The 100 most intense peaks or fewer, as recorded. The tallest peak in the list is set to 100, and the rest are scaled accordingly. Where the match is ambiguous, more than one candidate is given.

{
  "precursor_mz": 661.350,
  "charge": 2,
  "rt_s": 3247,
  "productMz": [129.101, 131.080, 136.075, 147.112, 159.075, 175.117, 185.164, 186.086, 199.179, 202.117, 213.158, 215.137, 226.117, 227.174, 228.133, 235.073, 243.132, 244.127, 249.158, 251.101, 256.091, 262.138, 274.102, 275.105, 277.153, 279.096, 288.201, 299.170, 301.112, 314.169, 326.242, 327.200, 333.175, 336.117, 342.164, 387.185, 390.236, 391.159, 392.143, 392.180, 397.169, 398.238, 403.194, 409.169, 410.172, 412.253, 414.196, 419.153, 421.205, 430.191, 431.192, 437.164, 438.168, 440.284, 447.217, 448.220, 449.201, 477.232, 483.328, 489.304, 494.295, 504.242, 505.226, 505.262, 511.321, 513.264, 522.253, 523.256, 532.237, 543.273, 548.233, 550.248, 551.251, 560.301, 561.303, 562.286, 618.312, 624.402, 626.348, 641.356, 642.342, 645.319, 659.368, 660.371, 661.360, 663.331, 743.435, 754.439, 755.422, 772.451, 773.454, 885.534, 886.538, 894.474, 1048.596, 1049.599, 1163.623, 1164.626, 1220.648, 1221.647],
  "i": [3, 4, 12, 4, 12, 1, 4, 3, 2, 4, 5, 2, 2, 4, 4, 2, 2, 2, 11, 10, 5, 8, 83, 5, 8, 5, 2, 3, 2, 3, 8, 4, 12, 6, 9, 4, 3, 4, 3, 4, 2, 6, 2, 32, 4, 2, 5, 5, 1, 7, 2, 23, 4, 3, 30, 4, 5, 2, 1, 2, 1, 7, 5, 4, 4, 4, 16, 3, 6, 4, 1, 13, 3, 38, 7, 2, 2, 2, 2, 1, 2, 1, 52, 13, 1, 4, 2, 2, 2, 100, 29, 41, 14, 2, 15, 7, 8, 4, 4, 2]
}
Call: TGDYIIVLNADK, probability 0.99
Formula: C59H96N14O20
Matched intensity: 90%
Cleavages seen: 11 of 11
Measured neutral mass: 1320.685 Da
Cleavage: one end was not made by the enzyme
Peak labels: 772.451: y7+, 274.102: b3+, 659.368: y6+, 885.534: y8+, 560.301: y5+, 409.169: a4+, 447.217: y4+, 773.454: y7+ isotope, 437.164: b4+, 522.253: a5+, 1048.596: y9+, 886.538: y8+ isotope, 550.248: b5+, 660.371: y6+ isotope, 333.175: y3+, 136.075: imm(Y), 159.075: b2+, 249.158: YI-CO internal, 251.101: DY-CO internal, 1163.623: y10+, 262.138: y2+, 326.242: IIV internal, 277.153: YI internal, 1049.599: y9+ isotope, 430.191: y4-NH3+, 561.303: y5+ isotope, 532.237: b5-H2O+, 336.117: GDY internal, 398.238: VLNA internal, 275.105: b3+ isotope, 419.153: b4-H2O+, 279.096: DY internal, 213.158: IV internal, 414.196: LNAD internal, 256.091: b3-H2O+, 449.201: GDYI internal, 1164.626: y10+ isotope, 1220.648: y11+, 448.220: y4+ isotope, 227.174: II internal, 543.273: y5-NH3+, 228.133: LN internal, 327.200: VLN internal, 392.180: DYI internal, 410.172: a4+ isotope, 131.080: a2+, 147.112: y1+, 663.331: b6+, 438.168: b4+ isotope, 185.164: IV-CO internal, 505.262: DYII internal, 390.236: YII internal, 440.284: IVLN internal, 523.256: a5+ isotope, 129.101: y1-H2O+, 186.086: NA internal, 299.170: LNA internal, 551.251: b5+ isotope, 755.422: y7-NH3+, 642.342: y6-NH3+, 301.112: NAD internal, 489.304: YIIV internal, 1221.647: y11+ isotope, 199.179: II-CO internal, 431.192: y4-NH3+ isotope, 244.127: y2-H2O+, 754.439: y7-H2O+, 645.319: b6-H2O+, 641.356: y6-H2O+

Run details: Enzyme used for proteolysis: trypsin. Run on Orbitrap Fusion Lumos, fragmented with HCD.